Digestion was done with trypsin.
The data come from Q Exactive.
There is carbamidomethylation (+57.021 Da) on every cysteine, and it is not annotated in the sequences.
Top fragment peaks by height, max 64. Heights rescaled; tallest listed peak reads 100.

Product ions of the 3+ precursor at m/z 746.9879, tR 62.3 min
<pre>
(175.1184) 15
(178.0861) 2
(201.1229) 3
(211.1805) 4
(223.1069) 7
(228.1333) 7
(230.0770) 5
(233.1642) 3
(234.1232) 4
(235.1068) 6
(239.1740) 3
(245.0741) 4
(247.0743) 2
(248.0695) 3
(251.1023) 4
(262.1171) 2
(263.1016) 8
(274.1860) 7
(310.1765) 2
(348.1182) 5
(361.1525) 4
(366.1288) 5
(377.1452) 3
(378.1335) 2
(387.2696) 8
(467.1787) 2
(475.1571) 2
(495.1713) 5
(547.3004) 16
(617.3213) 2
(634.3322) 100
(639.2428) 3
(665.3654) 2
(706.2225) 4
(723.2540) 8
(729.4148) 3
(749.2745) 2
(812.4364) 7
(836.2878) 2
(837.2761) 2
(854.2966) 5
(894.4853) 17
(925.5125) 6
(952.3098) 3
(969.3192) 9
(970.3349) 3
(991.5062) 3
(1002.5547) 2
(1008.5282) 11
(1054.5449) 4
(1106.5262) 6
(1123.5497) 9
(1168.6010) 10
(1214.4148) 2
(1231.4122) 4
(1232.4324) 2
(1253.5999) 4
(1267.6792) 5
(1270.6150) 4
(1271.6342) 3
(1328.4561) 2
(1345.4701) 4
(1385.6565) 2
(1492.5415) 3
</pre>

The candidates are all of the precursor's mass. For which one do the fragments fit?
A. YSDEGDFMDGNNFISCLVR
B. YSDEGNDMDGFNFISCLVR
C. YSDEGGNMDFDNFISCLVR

Best fit: C

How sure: 0.99
Peak annotations: 175.1184 (y1); 274.1860 (y2); 387.2696 (y3); 547.3004 (y4); 634.3322 (y5); 894.4853 (y7); 1008.5282 (y8); 1123.5497 (y9); 1270.6150 (y10); 1385.6565 (y11); 251.1023 (b2); 366.1288 (b3); 495.1713 (b4); 723.2540 (b7); 854.2966 (b8); 969.3192 (b9); 1231.4122 (b11); 1345.4701 (b12); 1492.5415 (b13); 729.4148 (y6-H2O); 991.5062 (y8-NH3); 1106.5262 (y9-NH3); 1253.5999 (y10-NH3); 348.1182 (b3-H2O); 706.2225 (b7-NH3); 836.2878 (b8-H2O); 837.2761 (b8-NH3); 223.1069 (a2); 467.1787 (a4); 201.1229 (int(IS)); 230.0770 (int(DN)); 234.1232 (int(NF-CO)); 235.1068 (int(DF-CO)); 245.0741 (int(DE)); 247.0743 (int(MD)); 248.0695 (int(SC)); 262.1171 (int(NF)); 263.1016 (int(DF)); 361.1525 (int(ISC)); 377.1452 (int(FDN))